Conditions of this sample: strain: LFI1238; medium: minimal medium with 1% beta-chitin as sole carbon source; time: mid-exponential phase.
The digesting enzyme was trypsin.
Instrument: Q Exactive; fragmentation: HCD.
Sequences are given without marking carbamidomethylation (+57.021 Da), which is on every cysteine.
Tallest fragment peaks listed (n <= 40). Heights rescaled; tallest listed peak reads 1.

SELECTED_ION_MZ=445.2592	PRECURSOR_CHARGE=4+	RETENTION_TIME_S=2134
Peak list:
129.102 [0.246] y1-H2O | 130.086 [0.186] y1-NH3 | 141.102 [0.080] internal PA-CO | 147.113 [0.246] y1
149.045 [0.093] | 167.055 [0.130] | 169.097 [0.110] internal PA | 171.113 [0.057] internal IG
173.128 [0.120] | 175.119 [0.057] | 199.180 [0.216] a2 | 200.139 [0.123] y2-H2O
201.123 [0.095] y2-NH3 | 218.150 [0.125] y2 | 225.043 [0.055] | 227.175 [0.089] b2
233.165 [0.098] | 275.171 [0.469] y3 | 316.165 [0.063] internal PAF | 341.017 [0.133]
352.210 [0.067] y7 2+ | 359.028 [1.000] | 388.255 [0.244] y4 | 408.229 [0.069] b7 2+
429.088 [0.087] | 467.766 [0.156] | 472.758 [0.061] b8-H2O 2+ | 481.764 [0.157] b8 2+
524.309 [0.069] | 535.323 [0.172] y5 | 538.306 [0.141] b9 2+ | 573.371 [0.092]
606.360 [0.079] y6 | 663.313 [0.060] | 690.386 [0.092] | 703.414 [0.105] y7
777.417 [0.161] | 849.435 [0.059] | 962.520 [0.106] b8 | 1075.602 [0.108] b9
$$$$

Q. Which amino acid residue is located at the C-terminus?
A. Residue: lysine (K).

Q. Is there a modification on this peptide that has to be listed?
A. No modifications to list.

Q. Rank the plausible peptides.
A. IINIHHSFLPAFIGAK
Assignment confidence: very high, 99%
Not ruled out: none close

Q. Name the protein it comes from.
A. Formyltetrahydrofolate deformylase (purU, B6EI15), residues 182 to 197.